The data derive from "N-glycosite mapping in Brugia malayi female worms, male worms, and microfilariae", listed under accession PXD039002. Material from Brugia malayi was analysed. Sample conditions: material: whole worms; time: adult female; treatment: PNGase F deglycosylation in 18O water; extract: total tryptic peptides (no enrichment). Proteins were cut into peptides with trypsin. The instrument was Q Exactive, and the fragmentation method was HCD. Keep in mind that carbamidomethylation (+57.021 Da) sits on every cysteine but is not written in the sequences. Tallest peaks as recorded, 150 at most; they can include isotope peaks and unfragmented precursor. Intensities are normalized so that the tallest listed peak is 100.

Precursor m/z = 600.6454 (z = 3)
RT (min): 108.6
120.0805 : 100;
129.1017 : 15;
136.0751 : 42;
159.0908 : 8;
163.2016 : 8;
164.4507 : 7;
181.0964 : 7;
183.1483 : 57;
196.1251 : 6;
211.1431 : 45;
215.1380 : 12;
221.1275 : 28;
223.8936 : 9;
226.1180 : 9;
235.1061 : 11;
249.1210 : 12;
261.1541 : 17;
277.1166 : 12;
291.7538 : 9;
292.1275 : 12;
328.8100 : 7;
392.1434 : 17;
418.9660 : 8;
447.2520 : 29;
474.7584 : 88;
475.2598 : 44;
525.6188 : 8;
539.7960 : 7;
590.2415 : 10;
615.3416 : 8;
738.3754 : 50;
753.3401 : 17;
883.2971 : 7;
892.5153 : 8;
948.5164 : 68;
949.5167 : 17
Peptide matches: {"ITFEDFVPIYQSVNK": "probable"}
Chemical formula: C85H126N18O25; Share of listed intensity explained: 83%; Backbone bonds with an ion: 6 of 14; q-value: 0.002; Source protein: BMA-MLC-5 (bma-mlc-5, A0A0K0JK73); Protein positions: 65-79; Organism: Brugia malayi; Observed mass: 1798.914 Da; Residues whose order the peaks leave open: I1-T2, F3-F6, P8-I9, Y10-Q11, S12-V13, N14-K15
Labelled peaks: 120.0805 [imm(F)], 129.1017 [y1-H2O], 136.0751 [imm(Y)], 183.1483 [internal-PI-CO], 211.1431 [internal-PI], 215.1380 [b2], 221.1275 [internal-TF-CO], 249.1210 [internal-TF], 261.1541 [y2], 277.1166 [internal-FE], 292.1275 [internal-YQ], 392.1434 [internal-FED], 447.2520 [y4], 474.7584 [y8++], 475.2598 [y8++ isotope], 738.3754 [y6], 753.3401 [b6], 948.5164 [y8], 949.5167 [y8 isotope]